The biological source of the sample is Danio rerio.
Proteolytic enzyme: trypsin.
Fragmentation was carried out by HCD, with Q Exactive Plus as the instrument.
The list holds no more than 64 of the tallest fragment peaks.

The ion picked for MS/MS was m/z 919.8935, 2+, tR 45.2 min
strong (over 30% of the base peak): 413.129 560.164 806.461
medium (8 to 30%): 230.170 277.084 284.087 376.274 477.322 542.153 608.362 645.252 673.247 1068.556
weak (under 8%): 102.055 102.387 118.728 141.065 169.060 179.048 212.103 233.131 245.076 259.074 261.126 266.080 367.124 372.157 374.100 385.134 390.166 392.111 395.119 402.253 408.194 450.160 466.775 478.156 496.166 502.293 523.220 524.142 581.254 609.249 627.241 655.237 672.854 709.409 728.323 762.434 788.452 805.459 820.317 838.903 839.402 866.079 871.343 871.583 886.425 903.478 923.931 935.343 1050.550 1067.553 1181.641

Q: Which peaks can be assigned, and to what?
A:
E immonium 102.06
b2-H3PO4 169.06
cleaved tag 230.17
int M[Oxidation]I-CO 233.13
int DE 245.08
int EM[Oxidation]-H2O 259.07
int M[Oxidation]I 261.13
int EM[Oxidation] 277.08
b3-H3PO4 284.09
int EM[Oxidation]I-H2O 372.16
int DEM[Oxidation]-H2O 374.10
y1 376.27
int EM[Oxidation]I 390.17
int DEM[Oxidation] 392.11
int M[Oxidation]IF 408.19
b4-H3PO4 413.13
y2 477.32
int M[Oxidation]IFD 523.22
b5-H3PO4 560.16
y3 608.36
b6-H3PO4 673.25
y4 709.41
y5-H2O 788.45
y5 806.46
b7-H3PO4 820.32
y6-H2O 903.48
b8-H3PO4 935.34
y7-H2O 1050.55
y7 1068.56
y8 1181.64

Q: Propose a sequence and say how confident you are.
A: [Acetyl]-S[Phospho]GDEM[Oxidation]IFDPTMTK[TMT6plex]
Assignment confidence: 99%
Alternative assignments: none in contention

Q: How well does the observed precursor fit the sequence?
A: The theoretical value, m/z 919.8932, yields a relative error of +0.3 ppm.

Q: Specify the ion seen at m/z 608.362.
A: m/z 608.362 is labelled y3, which refers to the last 3 residues (MTK), charge 1+.

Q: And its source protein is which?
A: Eukaryotic translation initiation factor 2 subunit 2 (eif2s2, Q6NY78), residues 2 to 14.

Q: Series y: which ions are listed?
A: y1, y2, y3, y4, y5, y7 and y8.